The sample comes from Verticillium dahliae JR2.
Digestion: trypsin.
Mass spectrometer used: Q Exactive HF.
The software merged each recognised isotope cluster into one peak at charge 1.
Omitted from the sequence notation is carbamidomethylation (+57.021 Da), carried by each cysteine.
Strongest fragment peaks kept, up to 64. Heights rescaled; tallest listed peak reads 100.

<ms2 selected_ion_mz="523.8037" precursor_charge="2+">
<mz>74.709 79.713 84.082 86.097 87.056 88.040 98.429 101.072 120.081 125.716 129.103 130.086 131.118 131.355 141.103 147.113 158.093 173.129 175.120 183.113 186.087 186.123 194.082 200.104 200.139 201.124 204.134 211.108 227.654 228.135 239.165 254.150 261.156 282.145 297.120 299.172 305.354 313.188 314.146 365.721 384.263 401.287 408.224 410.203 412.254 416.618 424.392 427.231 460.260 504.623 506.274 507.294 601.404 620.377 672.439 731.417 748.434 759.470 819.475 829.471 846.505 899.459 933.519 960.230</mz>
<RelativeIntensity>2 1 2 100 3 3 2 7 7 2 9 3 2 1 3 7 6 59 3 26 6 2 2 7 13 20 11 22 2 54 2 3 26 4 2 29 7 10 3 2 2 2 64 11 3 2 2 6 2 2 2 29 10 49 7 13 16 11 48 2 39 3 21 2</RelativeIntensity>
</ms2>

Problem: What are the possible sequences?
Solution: {"LNAQLVFGGK": "almost certain, 99%"}

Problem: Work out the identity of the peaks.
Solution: 86.097 (imm(L/I)); 408.224 (y4); 228.135 (b2); 620.377 (y6); 819.475 (y8); 299.172 (b3); 507.294 (y5); 261.156 (y3); 211.108 (b2-17); 933.519 (y9); 748.434 (y7); 200.139 (a2); 410.203 (b4-17); 204.134 (y2); 313.188 (internal AQL); 129.103 (y1-18); 101.072 (imm(Q)); 147.113 (y1); 120.081 (imm(F)); 200.104 (internal AQ); 158.093 (internal NA-28); 186.087 (internal NA); 427.231 (b4); 282.145 (b3-17); 314.146 (internal NAQ); 412.254 (internal AQLV); 254.150 (y5^2); 87.056 (imm(N)); 130.086 (y1-17); 84.082 (imm(K-17)); 186.123 (y2-18)

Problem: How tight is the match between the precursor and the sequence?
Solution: The calculated m/z is 523.8033, so the error is +0.8 ppm.

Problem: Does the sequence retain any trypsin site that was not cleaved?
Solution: No, none.

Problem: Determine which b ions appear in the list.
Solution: b2, b3 and b4.